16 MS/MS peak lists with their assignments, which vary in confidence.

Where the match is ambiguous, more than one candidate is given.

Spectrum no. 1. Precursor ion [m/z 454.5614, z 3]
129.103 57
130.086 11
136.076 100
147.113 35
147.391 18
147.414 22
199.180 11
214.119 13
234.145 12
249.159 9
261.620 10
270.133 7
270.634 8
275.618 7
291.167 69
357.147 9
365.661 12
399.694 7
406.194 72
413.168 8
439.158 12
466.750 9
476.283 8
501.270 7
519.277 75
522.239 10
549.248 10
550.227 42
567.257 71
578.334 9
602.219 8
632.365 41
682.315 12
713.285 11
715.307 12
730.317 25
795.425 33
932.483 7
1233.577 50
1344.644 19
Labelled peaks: 147.113 (y1), 234.145 (y2), 291.167 (y3), 406.194 (y4), 519.277 (y5), 632.365 (y6), 795.425 (y7), 932.483 (y8), 466.750 (y8++), 1233.577 (y11), 567.257 (b5), 730.317 (b6), 365.661 (b6++), 129.103 (y1-H2O), 130.086 (y1-NH3), 501.270 (y5-H2O), 413.168 (b4-NH3), 549.248 (b5-H2O), 550.227 (b5-NH3), 275.618 (b5-NH3++), 713.285 (b6-NH3), 357.147 (b6-NH3++), 439.158 (int. DGEH), 136.076 (imm(Y))
Likeliest peptide: KDGEHYIIN(+0.98)GSK
Match confidence: near certain
Formula: C59H92N16O21
Monoisotopic mass: 1360.6623 Da
Mass error: +0.1 ppm
Cleavages seen: 9 of 11
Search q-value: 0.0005

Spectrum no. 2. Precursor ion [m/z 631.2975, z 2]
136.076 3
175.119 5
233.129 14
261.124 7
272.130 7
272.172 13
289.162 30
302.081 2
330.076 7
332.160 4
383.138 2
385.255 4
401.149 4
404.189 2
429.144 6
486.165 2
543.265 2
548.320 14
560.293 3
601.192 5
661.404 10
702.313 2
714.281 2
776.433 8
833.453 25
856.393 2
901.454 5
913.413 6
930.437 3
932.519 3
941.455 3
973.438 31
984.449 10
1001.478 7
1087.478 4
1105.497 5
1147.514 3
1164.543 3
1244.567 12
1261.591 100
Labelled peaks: 175.119 (y1), 272.172 (y2), 385.255 (y3), 548.320 (y4), 661.404 (y5), 776.433 (y6), 833.453 (y7), 932.519 (y8), 330.076 (b3), 429.144 (b4), 486.165 (b5), 601.192 (b6), 714.281 (b7), 1087.478 (b10), 302.081 (a3), 401.149 (a4), 1261.591 (parent), 136.076 (imm(Y))
Likeliest peptide: C(+39.99)GEVGDIYIPR
Match confidence: likely

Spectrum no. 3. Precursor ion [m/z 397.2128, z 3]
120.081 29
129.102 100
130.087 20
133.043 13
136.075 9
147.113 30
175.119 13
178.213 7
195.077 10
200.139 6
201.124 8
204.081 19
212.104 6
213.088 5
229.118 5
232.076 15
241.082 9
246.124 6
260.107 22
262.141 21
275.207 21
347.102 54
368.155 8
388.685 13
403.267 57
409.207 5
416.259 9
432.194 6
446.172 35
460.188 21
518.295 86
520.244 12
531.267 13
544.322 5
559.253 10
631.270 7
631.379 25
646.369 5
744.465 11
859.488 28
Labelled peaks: 147.113 (y1), 275.207 (y2), 403.267 (y4), 518.295 (y5), 631.379 (y6), 744.465 (y7), 859.488 (y8), 260.107 (b2), 446.172 (b4), 559.253 (b5), 129.102 (y1-H2O), 130.087 (y1-NH3), 200.139 (int. AK), 201.124 (int. DL-CO), 204.081 (int. C(+57.02)A-CO), 229.118 (int. DL), 232.076 (int. C(+57.02)A), 347.102 (int. C(+57.02)AD), 460.188 (int. C(+57.02)ADL), 133.043 (imm(C(cam)))
Likeliest peptide: VC(+57.02)ADLIN(+0.98)GAKK
Match confidence: near certain
Formula: C50H88N14O17S
Monoisotopic mass: 1188.6173 Da
Mass error: -0.6 ppm
Cleavages seen: 8 of 10
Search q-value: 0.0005

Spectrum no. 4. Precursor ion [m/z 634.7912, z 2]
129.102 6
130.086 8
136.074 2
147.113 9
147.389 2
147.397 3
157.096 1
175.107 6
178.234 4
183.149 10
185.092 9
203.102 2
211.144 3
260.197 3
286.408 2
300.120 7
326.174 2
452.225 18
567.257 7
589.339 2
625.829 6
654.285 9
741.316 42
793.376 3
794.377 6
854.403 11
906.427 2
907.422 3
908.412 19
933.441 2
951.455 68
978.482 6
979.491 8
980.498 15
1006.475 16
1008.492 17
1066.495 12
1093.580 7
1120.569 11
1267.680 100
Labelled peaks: 452.225 (y3), 567.257 (y4), 654.285 (y5), 741.316 (y6), 854.403 (y7), 951.455 (y8), 203.102 (b2), 933.441 (y8-H2O), 185.092 (b2-H2O), 300.120 (b3-H2O), 175.107 (a2), 183.149 (int. PL-CO), 211.144 (int. PL), 326.174 (int. DPL), 136.074 (imm(Y))
Likeliest peptide: TTDPLSSN(+0.98)NYR
Match confidence: near certain
Formula: C52H81N15O22
Monoisotopic mass: 1267.5681 Da
Mass error: -0.2 ppm
Cleavages seen: 7 of 10
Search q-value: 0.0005

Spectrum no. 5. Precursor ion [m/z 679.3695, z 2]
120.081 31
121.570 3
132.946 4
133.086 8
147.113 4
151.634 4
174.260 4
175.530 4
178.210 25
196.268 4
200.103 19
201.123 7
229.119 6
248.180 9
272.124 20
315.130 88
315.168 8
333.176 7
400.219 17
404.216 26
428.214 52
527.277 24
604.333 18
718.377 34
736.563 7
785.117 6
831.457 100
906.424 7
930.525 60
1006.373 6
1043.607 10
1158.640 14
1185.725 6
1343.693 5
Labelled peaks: 147.113 (y1), 333.176 (y3), 404.216 (y4), 604.333 (y6), 718.377 (y7), 831.457 (y8), 930.525 (y9), 1043.607 (y10), 1158.640 (y11), 200.103 (b2), 315.130 (b3), 428.214 (b4), 527.277 (b5), 315.168 (y3-H2O), 400.219 (a4), 201.123 (int. SL), 229.119 (int. DL)
Likeliest peptide: (+43.01)-GVDLVLNSLAADK
Match confidence: very likely
Formula: C58H100N16O21
Monoisotopic mass: 1356.7249 Da
Mass error: -0.3 ppm
Cleavages seen: 9 of 12
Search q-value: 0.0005

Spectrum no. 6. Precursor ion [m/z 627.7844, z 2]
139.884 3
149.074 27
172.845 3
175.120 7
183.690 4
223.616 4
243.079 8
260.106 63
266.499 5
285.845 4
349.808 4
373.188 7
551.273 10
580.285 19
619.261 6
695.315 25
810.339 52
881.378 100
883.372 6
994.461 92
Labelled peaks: 175.120 (y1), 881.378 (y8), 994.461 (y9), 260.106 (b2), 373.188 (b3)
Likeliest peptide: VC(+57.02)LSC(+57.02)TATGER with an M+1 precursor
Match confidence: likely

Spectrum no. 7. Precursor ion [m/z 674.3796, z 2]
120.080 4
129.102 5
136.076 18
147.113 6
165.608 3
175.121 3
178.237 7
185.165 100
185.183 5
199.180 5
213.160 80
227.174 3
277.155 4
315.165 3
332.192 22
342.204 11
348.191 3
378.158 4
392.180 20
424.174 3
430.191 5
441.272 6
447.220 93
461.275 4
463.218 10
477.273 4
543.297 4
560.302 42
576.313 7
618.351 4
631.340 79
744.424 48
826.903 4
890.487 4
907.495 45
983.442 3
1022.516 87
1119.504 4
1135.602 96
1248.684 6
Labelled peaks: 147.113 (y1), 332.192 (y3), 447.220 (y4), 560.302 (y5), 631.340 (y6), 744.424 (y7), 907.495 (y8), 1022.516 (y9), 1135.602 (y10), 1248.684 (y11), 213.160 (b2), 441.272 (b4), 129.102 (y1-H2O), 315.165 (y3-NH3), 430.191 (y4-NH3), 185.165 (a2), 199.180 (int. LL-CO), 227.174 (int. LL), 277.155 (int. YL), 342.204 (int. LLD), 348.191 (int. YLA), 392.180 (int. LDY), 461.275 (int. YLAI), 463.218 (int. DYLA), 136.076 (imm(Y))
Likeliest peptide: VLLDYLAIN(+0.98)GQK
Match confidence: near certain
Formula: C62H102N14O19
Monoisotopic mass: 1346.7446 Da
Mass error: +0.1 ppm
Cleavages seen: 10 of 11
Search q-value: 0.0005

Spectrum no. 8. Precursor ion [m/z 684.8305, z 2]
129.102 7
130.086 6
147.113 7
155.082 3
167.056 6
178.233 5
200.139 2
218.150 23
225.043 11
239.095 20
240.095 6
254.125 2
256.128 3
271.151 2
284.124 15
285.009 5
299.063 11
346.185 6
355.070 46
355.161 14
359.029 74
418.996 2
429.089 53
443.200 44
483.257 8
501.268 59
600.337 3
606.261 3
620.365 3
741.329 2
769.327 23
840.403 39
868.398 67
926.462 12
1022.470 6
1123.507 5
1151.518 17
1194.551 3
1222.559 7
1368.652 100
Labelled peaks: 147.113 (y1), 218.150 (y2), 501.268 (y5), 600.337 (y6), 926.462 (y8), 271.151 (b2), 443.200 (b4), 606.261 (b5), 769.327 (b6), 868.398 (b7), 1022.470 (b9), 1151.518 (b10), 1222.559 (b11), 129.102 (y1-H2O), 130.086 (y1-NH3), 200.139 (y2-H2O), 483.257 (y5-H2O), 254.125 (b2-NH3), 741.329 (a6), 840.403 (a7), 1194.551 (a11), 1368.652 (parent), 284.124 (int. PGE), 355.161 (int. PGEA)
Likeliest peptide: NRGN(+0.98)YYVPGEAK
Match confidence: near certain
Formula: C60H89N17O20
Monoisotopic mass: 1367.6470 Da
Mass error: -0.4 ppm
Cleavages seen: 8 of 11
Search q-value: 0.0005

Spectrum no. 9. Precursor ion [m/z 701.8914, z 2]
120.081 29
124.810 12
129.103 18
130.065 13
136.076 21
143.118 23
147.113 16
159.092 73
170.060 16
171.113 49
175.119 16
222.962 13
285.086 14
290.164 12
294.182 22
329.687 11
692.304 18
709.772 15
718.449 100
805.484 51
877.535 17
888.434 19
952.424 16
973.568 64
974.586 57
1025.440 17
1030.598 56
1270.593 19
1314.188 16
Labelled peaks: 147.113 (y1), 294.182 (y2), 718.449 (y6), 805.484 (y7), 973.568 (y9), 1030.598 (y10), 171.113 (b2), 129.103 (y1-H2O), 143.118 (a2), 120.081 (imm(F))
Likeliest peptide: VASNGPASPLTLFK with an M+1 precursor
Match confidence: near certain
Formula: C64H104N16O19
Monoisotopic mass: 1400.7664 Da
Cleavages seen: 7 of 13
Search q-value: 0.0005

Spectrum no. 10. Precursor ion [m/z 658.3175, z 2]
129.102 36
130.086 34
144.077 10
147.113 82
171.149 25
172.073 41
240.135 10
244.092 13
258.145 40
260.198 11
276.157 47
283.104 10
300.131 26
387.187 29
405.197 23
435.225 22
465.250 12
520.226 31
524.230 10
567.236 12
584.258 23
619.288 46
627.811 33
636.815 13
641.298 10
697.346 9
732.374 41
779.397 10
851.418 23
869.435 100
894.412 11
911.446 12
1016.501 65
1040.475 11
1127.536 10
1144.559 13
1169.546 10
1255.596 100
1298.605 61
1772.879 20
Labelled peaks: 147.113 (y1), 276.157 (y2), 405.197 (y3), 520.226 (y4), 619.288 (y5), 732.374 (y6), 869.435 (y7), 435.225 (y7++), 1016.501 (y8), 1144.559 (y9), 172.073 (b1), 300.131 (b2), 584.258 (b4), 697.346 (b5), 911.446 (b7), 1040.475 (b8), 129.102 (y1-H2O), 130.086 (y1-NH3), 258.145 (y2-H2O), 387.187 (y3-H2O), 851.418 (y7-H2O), 1127.536 (y9-NH3), 283.104 (b2-NH3), 567.236 (b4-NH3), 779.397 (b6-NH3), 894.412 (b7-NH3), 144.077 (a1), 465.250 (int. HLVD)
Likeliest peptide: (+43.01)-QQFHLVDEEK
Match confidence: very likely
Formula: C57H86N16O20
Monoisotopic mass: 1314.6204 Da
Mass error: +0.0 ppm
Cleavages seen: 9 of 9
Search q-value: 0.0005

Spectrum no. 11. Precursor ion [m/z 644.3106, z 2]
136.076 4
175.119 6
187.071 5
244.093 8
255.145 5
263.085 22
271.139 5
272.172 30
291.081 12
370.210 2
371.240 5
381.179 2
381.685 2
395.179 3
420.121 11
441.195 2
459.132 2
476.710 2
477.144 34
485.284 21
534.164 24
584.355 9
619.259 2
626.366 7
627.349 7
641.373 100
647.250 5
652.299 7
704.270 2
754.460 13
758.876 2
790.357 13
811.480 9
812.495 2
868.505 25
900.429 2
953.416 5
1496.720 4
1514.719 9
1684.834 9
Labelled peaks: 175.119 (y1), 272.172 (y2), 371.240 (y3), 485.284 (y4), 584.355 (y5), 641.373 (y6), 754.460 (y7), 811.480 (y8), 868.505 (y9), 291.081 (b2), 420.121 (b3), 477.144 (b4), 534.164 (b5), 647.250 (b6), 704.270 (b7), 255.145 (y2-NH3), 459.132 (b4-H2O), 263.085 (a2), 619.259 (a6), 187.071 (int. EG), 244.093 (int. EGG), 271.139 (int. GVN), 370.210 (int. GVNV)
Likeliest peptide: C(+39.99)FEGGIGVNVPR
Match confidence: likely

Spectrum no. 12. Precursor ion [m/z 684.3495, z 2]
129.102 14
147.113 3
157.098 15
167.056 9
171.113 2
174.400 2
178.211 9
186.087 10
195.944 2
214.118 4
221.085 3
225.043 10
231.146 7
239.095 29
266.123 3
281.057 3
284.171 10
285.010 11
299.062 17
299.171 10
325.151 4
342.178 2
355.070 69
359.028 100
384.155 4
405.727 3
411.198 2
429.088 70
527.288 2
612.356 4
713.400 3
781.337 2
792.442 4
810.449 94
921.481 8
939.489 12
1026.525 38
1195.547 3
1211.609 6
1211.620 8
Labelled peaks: 147.113 (y1), 284.171 (y2), 612.356 (y5), 713.400 (y6), 810.449 (y7), 405.727 (y7++), 939.489 (y8), 1026.525 (y9), 1211.609 (y11), 157.098 (b1), 214.118 (b2), 342.178 (b3), 792.442 (y7-H2O), 921.481 (y8-H2O), 325.151 (b3-NH3), 411.198 (b4-H2O), 129.102 (a1)
Likeliest peptide: (+43.01)-LGQSEPTSLQHK
Match confidence: very likely
Formula: C57H94N18O21
Monoisotopic mass: 1366.6841 Da
Mass error: +0.3 ppm
Cleavages seen: 9 of 11
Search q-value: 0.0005

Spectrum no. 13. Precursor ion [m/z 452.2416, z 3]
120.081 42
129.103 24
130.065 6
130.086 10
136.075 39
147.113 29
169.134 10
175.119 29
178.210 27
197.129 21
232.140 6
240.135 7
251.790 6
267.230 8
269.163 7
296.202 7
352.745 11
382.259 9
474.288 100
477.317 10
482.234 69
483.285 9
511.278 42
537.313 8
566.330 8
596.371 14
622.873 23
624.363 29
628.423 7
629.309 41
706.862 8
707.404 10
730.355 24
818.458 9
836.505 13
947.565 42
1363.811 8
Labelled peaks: 175.119 (y1), 232.140 (y2), 482.234 (y4), 629.309 (y5), 730.355 (y6), 511.278 (b4), 624.363 (b5), 707.404 (b6-H2O), 483.285 (a4), 596.371 (a5), 120.081 (imm(F)), 136.075 (imm(Y))
Likeliest peptide: RPWALTFSYGR with an M+1 precursor
Match confidence: near certain
Formula: C64H92N18O15
Monoisotopic mass: 1352.6990 Da
Cleavages seen: 6 of 10
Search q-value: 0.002

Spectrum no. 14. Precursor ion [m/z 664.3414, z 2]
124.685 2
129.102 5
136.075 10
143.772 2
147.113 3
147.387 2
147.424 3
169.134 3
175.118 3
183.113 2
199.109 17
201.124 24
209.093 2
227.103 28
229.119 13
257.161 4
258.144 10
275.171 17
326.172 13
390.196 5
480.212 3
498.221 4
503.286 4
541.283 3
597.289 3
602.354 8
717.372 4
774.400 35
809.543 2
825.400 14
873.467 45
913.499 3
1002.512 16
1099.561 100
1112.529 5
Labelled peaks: 147.113 (y1), 275.171 (y2), 390.196 (y3), 503.286 (y4), 602.354 (y5), 717.372 (y6), 774.400 (y7), 873.467 (y8), 1002.512 (y9), 1099.561 (y10), 229.119 (b2), 326.172 (b3), 825.400 (b8), 129.102 (y1-H2O), 257.161 (y2-H2O), 258.144 (y2-NH3), 541.283 (y10-H2O++), 201.124 (a2), 199.109 (int. EP-CO), 209.093 (int. EP-H2O), 227.103 (int. EP), 498.221 (int. PEVGD), 597.289 (int. PEVGDV)
Likeliest peptide: VEPEVGDVIN(+0.98)QK
Match confidence: near certain
Formula: C57H94N14O22
Monoisotopic mass: 1326.6667 Da
Mass error: +1.2 ppm
Cleavages seen: 10 of 11
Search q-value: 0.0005

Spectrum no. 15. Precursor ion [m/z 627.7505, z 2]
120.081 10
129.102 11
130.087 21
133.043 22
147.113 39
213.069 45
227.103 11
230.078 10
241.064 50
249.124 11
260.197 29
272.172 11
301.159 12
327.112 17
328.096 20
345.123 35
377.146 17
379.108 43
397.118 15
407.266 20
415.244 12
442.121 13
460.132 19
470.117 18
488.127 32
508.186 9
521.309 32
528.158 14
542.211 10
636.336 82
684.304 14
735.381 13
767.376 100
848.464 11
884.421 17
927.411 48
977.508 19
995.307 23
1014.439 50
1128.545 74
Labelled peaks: 147.113 (y1), 260.197 (y2), 407.266 (y3), 521.309 (y4), 636.336 (y5), 767.376 (y6), 927.411 (y7), 1014.439 (y8), 241.064 (b2), 328.096 (b3), 488.127 (b4), 995.307 (b8), 129.102 (y1-H2O), 130.087 (y1-NH3), 470.117 (b4-H2O), 213.069 (a2), 460.132 (a4), 230.078 (int. DN), 327.112 (int. PSC(+57.02)-H2O), 345.123 (int. PSC(+57.02)), 377.146 (int. DNF), 379.108 (int. SC(+57.02)M), 508.186 (int. MDNF), 120.081 (imm(F)), 133.043 (imm(C(cam)))
Likeliest peptide: C(+39.99)PSC(+57.02)MDNFLK
Match confidence: likely

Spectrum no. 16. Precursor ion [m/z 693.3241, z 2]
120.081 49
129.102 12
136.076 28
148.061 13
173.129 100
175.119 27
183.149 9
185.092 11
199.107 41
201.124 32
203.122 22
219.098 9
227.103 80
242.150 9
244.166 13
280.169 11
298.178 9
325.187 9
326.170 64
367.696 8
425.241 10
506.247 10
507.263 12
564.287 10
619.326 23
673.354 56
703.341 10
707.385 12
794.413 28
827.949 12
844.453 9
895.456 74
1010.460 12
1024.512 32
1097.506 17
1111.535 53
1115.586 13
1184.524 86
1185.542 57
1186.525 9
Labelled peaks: 175.119 (y1), 506.247 (y4), 619.326 (y5), 1010.460 (y8), 1097.506 (y9), 1184.524 (y10), 201.124 (b2), 173.129 (a2), 120.081 (imm(F))
Likeliest peptide: SISSDEFLAMER with an M+1 precursor
Match confidence: near certain
Formula: C58H93N15O22S
Monoisotopic mass: 1383.6340 Da
Cleavages seen: 6 of 11
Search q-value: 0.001

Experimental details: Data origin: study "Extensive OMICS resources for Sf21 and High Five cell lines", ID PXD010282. Organisms in this study: Spodoptera frugiperda and Trichoplusia ni. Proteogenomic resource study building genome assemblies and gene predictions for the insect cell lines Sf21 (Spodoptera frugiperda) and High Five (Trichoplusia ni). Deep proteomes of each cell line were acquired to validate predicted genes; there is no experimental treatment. Enzyme used for proteolysis: trypsin. The software merged each recognised isotope cluster into one peak at charge 1.